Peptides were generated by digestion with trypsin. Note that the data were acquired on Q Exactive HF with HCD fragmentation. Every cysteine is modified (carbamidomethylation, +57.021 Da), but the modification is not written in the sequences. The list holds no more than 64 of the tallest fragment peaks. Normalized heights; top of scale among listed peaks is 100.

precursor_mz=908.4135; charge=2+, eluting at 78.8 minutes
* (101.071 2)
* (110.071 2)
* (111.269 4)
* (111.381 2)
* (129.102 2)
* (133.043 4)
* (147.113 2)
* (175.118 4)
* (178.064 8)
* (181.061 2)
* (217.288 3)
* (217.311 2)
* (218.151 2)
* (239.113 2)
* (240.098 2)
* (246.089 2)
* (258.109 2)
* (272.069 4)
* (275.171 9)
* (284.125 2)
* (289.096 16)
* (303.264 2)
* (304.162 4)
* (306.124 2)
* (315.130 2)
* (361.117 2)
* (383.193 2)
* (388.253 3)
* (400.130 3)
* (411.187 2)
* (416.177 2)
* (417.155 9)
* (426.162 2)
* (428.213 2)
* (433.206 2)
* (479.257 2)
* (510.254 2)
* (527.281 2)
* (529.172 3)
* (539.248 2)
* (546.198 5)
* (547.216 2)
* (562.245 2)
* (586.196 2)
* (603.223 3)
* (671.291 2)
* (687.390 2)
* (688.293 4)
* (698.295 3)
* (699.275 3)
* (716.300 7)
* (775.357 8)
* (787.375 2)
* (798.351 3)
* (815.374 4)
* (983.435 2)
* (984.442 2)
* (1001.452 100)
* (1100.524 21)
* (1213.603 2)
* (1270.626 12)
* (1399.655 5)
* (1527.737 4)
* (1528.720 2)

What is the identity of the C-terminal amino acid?
It is arginine (R).

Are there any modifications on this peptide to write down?
The answer is no.

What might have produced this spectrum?
* CQQEGLVPEGGVEEER: 99%

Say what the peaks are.
imm Q: 101.071
a1: 133.043
y1: 175.118
internal-QE-H2O: 240.098
internal-QE: 258.109
b2-NH3: 272.069
internal-PEG: 284.125
b2: 289.096
y2: 304.162
internal-QEG: 315.130
internal-VPEG: 383.193
b3-NH3: 400.130
y3-NH3: 416.177
b3: 417.155
internal-QEGL: 428.213
y3: 433.206
b4-NH3: 529.172
b4: 546.198
y4: 562.245
b5-NH3: 586.196
b5: 603.223
b6-H2O: 698.295
b6-NH3: 699.275
b6: 716.300
y7: 775.357
a7: 787.375
b7-NH3: 798.351
b7: 815.374
y9-H2O: 983.435
y9: 1001.452
y10: 1100.524
y11: 1213.603
y12: 1270.626
y13: 1399.655
y14: 1527.737

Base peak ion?
m/z 1001.452 is labelled y9, which refers to the last 9 residues (PEGGVEEER), charge 1+.